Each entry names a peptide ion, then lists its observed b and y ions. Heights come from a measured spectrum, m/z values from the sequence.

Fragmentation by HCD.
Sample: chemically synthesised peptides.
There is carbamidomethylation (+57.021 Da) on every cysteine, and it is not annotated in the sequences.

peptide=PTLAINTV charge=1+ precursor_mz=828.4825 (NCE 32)
199.1077	17	b2
312.1918	42	b3
383.2289	100	b4
496.3130	20	b5
610.3559	6	b6
711.4036	6	b7

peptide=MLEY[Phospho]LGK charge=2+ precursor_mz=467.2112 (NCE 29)
147.1128	36	y1
204.1343	20	y2
245.1318	9	b2
317.2183	18	y3
374.1744	5	b3
560.2480	26	y4
689.2906	100	y5
802.3746	78	y6

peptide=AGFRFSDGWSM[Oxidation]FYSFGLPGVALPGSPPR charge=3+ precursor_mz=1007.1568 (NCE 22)
369.2245	7	y3
524.3009	42	y11++
580.8430	4	y12++
610.3307	36	y6
629.7691	2	b11++
682.8879	2	y14++
703.3033	3	b12++
723.4148	8	y7
781.3628	3	b7
784.8350	4	b13++
794.4519	15	y8
828.3510	5	b14++
930.3959	22	b16++
950.5418	5	y10
986.9380	20	b17++
998.5035	4	y19++
1024.4635	5	b9
1035.4644	3	b18++
1047.5946	100	y11
1063.9751	1	b19++
1111.4956	2	b10
1113.5093	3	b20++
1149.0278	6	b21++
1160.6786	3	y12
1205.5699	8	b22++
1217.7001	11	y13
1258.5310	3	b11
1364.7686	3	y14
1405.5994	3	b12
1451.8005	5	y15
1568.6627	4	b13
1655.6947	2	b14
1859.7847	2	b16
1972.8687	10	b17

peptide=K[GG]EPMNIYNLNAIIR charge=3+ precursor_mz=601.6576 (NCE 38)
175.1190	31	y1
288.2030	13	y2
357.6656	3	b5++
372.1878	28	b2
401.2871	15	y3
472.3242	33	y4
586.3671	80	y5
600.2810	18	b4
699.4512	50	y6
714.3239	56	b5
813.4941	100	y7
827.4080	45	b6
976.5574	53	y8
990.4713	3	b7

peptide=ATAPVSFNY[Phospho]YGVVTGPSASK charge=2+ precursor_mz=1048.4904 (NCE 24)
234.1448	2	y2
341.1819	3	b4
440.2504	7	b5
489.2667	4	y5
527.2824	2	b6
546.2882	9	y6
647.3359	13	y7
674.3508	3	b7
746.4043	11	y8
828.8689	3	y15++
845.4727	2	y9
902.4942	7	y10
926.9295	100	y17++
962.4481	24	y18++
1012.9719	2	y19++
1031.4233	3	b9
1065.5575	8	y11
1194.4867	2	b10
1308.5872	4	y12
1350.5765	3	b12
1422.6301	8	y13
1449.6450	3	b13
1550.6927	1	b14
1569.6985	5	y14
1656.7306	12	y15

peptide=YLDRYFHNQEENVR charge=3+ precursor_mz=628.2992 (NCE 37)
175.1190	56	y1
274.1874	14	y2
277.1547	5	b2
388.2303	25	y3
498.2403	39	b7++
513.2416	13	y8++
517.2729	60	y4
548.2827	33	b4
555.2618	30	b8++
619.2911	6	b9++
646.3155	85	y5
683.8124	7	b10++
711.3461	30	b5
746.3580	17	y11++
774.3741	57	y6
803.8715	27	y12++
858.4145	100	b6
860.4135	44	y13++
888.4170	96	y7
995.4734	32	b7
1025.4760	14	y8
1109.5164	15	b8

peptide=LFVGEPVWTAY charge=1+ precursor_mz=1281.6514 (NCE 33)
182.0812	5	y1
253.1183	11	y2
261.1598	74	b2
354.1660	9	y3
360.2282	24	b3
417.2496	14	b4
540.2453	46	y4
546.2922	49	b5
643.3450	59	b6
736.3665	100	y6
742.4134	61	b7
928.4927	20	b8
1021.4989	3	y9
1029.5404	15	b9
1100.5775	4	b10

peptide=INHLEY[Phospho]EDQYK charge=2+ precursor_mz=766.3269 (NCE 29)
147.1128	14	y1
228.1343	5	b2
310.1761	19	y2
365.1932	51	b3
438.2347	13	y3
478.2773	14	b4
547.7131	5	b8++
553.2617	4	y4
607.3198	11	b5
652.7634	100	y9++
682.3043	4	y5
709.7849	37	y10++
850.3495	5	b6
925.3339	14	y6
1054.3765	38	y7
1094.4191	14	b8
1167.4606	53	y8
1222.4777	15	b9
1304.5195	9	y9
1385.5409	5	b10

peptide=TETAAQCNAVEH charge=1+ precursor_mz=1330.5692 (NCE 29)
156.0768	22	y1
285.1194	26	y2
384.1878	20	y3
455.2249	25	y4
474.2195	13	b5
569.2678	50	y5
602.2780	35	b6
729.2985	82	y6
762.3087	21	b7
857.3571	39	y7
876.3516	20	b8
928.3942	34	y8
947.3887	100	b9
999.4313	12	y9
1046.4572	52	b10
1100.4789	43	y10
1175.4998	32	b11

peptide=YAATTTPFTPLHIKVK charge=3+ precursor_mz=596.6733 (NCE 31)
147.1128	20	y1
235.1077	100	b2
246.1812	11	y2
306.1448	18	b3
312.7132	3	y5++
374.2762	14	y3
407.1925	5	b4
417.7816	12	y7++
468.3055	8	y8++
487.3603	9	y4
541.8397	4	y9++
590.3661	83	y10++
624.4191	14	y5
640.8899	22	y11++
691.4138	7	y12++
737.5032	4	y6
741.9376	9	y13++
771.9194	2	b14++
777.4561	16	y14++
812.9747	6	y15++
834.5560	52	y7
935.6036	21	y8
954.4567	1	b9
1082.6721	8	y9
1179.7249	58	y10
1280.7725	4	y11
1381.8202	2	y12

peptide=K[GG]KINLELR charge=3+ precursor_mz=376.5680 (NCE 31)
175.1190	30	y1
265.6685	6	y4++
288.2030	100	y2
356.2292	2	b5++
371.2401	2	b2
417.2456	96	y3
443.2794	19	y7++
484.3242	4	b3
530.3297	44	y4
598.3671	3	b4
644.3726	46	y5
757.4567	75	y6
885.5516	30	y7

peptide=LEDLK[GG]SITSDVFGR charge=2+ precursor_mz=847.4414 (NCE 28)
175.1190	2	y1
232.1404	12	y2
243.1339	8	b2
358.1609	33	b3
379.2088	13	y3
471.2449	19	b4
478.2773	12	y4
593.3042	6	y5
612.3226	14	y10++
668.8646	13	y11++
680.3362	19	y6
713.3828	24	b5
726.3781	12	y12++
781.3839	50	y7
800.4149	7	b6
894.4680	28	y8
913.4989	8	b7
981.5000	100	y9
1014.5466	4	b8
1101.5786	1	b9
1216.6056	2	b10
1223.6378	26	y10
1315.6740	3	b11
1336.7219	3	y11
1451.7489	5	y12
1462.7424	2	b12